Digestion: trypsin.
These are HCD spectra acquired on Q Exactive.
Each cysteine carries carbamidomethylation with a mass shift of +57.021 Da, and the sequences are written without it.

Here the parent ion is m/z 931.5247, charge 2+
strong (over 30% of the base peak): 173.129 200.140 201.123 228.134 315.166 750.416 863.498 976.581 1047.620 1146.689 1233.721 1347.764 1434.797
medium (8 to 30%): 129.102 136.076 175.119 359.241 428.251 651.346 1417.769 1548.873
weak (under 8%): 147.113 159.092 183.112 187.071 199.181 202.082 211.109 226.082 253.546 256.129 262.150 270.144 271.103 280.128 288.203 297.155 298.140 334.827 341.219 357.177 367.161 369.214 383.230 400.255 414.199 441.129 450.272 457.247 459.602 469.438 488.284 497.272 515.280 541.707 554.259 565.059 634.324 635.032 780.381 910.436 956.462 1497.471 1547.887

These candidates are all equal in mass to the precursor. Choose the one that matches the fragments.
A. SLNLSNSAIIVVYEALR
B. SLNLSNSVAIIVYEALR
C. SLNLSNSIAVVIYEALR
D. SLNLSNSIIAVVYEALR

Selected: B, SLNLSNSVAIIVYEALR. Matched b and y ions per candidate: 15 for A, 18 for B, 15 for C and 15 for D.

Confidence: 0.99
Assigned peaks: [(136.08, "immonium Y"), (173.13, "a2"), (175.12, "y1"), (183.11, "b2-H2O"), (200.14, "internal-LN-CO"), (201.12, "b2"), (202.08, "internal-SN"), (228.13, "internal-LN"), (288.20, "y2"), (297.16, "b3-H2O"), (298.14, "b3-NH3"), (315.17, "b3"), (341.22, "internal-LNL"), (359.24, "y3"), (400.26, "a4"), (428.25, "b4"), (488.28, "y4"), (497.27, "b5-H2O"), (515.28, "b5"), (634.32, "y5-NH3"), (651.35, "y5"), (750.42, "y6"), (863.50, "y7"), (976.58, "y8"), (1047.62, "y9"), (1146.69, "y10"), (1233.72, "y11"), (1347.76, "y12"), (1417.77, "y13-NH3"), (1434.80, "y13"), (1547.89, "y14")]